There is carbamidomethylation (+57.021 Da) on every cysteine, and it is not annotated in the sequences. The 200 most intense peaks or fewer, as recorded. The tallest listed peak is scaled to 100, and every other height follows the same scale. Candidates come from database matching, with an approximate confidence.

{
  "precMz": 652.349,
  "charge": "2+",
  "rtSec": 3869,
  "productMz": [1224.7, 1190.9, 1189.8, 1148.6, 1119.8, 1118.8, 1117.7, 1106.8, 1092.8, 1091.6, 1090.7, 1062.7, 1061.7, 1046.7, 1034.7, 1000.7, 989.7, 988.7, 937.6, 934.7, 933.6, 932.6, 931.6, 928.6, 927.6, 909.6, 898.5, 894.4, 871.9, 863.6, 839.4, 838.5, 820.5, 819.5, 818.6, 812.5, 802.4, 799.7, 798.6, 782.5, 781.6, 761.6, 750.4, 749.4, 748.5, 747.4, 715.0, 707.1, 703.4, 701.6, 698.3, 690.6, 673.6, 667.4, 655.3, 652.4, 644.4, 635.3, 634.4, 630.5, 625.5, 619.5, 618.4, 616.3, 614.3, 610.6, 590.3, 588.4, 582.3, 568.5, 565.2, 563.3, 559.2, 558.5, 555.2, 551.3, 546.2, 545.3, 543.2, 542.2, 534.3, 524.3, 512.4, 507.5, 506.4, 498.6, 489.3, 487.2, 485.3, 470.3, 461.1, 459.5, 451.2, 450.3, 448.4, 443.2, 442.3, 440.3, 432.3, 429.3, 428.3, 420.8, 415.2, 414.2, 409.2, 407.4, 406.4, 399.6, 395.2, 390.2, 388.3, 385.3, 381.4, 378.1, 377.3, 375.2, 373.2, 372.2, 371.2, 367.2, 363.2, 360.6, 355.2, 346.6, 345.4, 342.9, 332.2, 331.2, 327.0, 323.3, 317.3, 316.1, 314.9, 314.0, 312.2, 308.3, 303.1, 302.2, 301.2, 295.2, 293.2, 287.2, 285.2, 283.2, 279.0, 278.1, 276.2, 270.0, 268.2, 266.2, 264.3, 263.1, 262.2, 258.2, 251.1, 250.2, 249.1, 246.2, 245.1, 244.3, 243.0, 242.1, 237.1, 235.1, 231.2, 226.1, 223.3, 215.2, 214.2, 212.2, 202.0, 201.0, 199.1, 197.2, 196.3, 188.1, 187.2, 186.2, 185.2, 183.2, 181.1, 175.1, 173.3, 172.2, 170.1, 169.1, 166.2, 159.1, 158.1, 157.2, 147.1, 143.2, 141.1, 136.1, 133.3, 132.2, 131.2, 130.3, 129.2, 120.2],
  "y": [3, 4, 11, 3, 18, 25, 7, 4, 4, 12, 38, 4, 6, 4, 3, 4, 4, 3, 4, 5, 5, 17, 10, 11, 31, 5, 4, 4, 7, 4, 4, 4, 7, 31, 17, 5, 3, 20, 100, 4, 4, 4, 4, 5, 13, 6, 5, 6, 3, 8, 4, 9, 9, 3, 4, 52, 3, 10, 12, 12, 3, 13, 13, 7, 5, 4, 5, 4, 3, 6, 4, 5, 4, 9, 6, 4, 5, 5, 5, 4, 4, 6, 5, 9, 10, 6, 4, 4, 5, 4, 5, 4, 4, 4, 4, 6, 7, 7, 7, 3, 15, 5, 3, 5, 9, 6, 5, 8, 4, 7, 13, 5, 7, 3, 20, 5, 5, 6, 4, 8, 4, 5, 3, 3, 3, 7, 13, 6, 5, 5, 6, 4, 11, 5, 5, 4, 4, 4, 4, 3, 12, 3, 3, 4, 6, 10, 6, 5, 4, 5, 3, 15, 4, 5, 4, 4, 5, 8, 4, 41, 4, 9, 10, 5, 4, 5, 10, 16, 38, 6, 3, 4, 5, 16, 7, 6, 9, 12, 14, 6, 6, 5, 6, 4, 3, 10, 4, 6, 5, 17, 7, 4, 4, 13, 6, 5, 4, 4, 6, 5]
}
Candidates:
* VNYEPSLLSGPK (high)
Formula: C59H94N14O19
Monoisotopic mass: 1302.6820 Da
Explained intensity: 24%
Bond coverage: 6 of 11
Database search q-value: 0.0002
Protein match: Catalase (katA, Q59337)
Location: 416-427
Species: Deinococcus radiodurans
Peak identities:
- 798.6: y_8
- 244.3: y_2
- 214.2: b_2
- 1090.7: y_10
- 927.6: y_9
- 799.7: y_8 M+1
- 377.3: b_3
- 197.2: b_2-NH3
- 136.1: Y immonium
- 388.3: y_4
- 1091.6: y_10 M+1
- 928.6: y_9 M+1
- 506.4: b_4
- 909.6: y_9-H2O
- 898.5: b_8-H2O
- 301.2: y_3
- 489.3: b_4-NH3
- 378.1: b_3 M+1

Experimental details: Peptides were generated by digestion with trypsin. MS2 fragmentation method: HCD. MS2 resolution: low (0.5 m/z tolerance).